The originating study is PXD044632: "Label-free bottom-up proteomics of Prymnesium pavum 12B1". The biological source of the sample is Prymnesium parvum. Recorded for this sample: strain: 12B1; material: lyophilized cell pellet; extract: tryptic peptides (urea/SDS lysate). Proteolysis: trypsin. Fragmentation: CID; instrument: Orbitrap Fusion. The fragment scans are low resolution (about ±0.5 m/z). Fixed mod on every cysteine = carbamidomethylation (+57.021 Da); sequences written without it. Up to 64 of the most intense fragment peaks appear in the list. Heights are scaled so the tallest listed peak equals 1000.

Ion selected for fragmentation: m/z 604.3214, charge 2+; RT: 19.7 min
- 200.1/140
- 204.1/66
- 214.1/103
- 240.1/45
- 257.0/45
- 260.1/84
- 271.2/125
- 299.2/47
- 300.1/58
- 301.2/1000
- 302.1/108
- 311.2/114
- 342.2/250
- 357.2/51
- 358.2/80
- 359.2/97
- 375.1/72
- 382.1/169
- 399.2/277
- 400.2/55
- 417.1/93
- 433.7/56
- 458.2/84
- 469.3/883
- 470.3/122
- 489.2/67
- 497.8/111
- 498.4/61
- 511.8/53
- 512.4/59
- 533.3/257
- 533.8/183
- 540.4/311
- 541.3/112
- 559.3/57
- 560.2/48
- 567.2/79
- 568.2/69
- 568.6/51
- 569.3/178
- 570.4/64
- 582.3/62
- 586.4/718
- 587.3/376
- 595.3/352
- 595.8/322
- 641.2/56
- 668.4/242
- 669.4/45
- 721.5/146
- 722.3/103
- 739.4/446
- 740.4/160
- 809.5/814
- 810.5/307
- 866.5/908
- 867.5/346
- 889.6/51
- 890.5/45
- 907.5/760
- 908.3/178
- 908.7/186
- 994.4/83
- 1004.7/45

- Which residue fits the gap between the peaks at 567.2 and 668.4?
  It works out to 101.2, which fits threonine (T) (residue mass 101.0).

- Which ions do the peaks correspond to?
  204.1 is y2; 301.2 is y3; 469.3 is y5; 540.4 is y6; 809.5 is y9; 866.5 is y10; 433.7 is y10^2+; 497.8 is y11^2+; 533.3 is y12^2+; 569.3 is y13^2+; 214.1 is b3; 342.2 is b4; 399.2 is b5; 567.2 is b7; 668.4 is b8; 739.4 is b9; 907.5 is b11; 382.1 is b5-17; 721.5 is b9-18; 889.6 is b11-18; 595.3 is prec-18^2+; 400.2 is b5 M+1; 470.3 is y5 M+1; 541.3 is y6 M+1; 669.4 is b8 M+1; 740.4 is b9 M+1; 810.5 is y9 M+1; 867.5 is y10 M+1

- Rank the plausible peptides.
  AAAQGPATAPAPGK [secure, 99%]

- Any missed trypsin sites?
  No missed cleavages.

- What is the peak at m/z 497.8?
  The signal at m/z 497.8 is annotated y11^2+: the last 11 residues (QGPATAPAPGK), charge 2+.

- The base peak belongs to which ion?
  m/z 301.2 is labelled y3, which refers to the last 3 residues (PGK), charge 1+.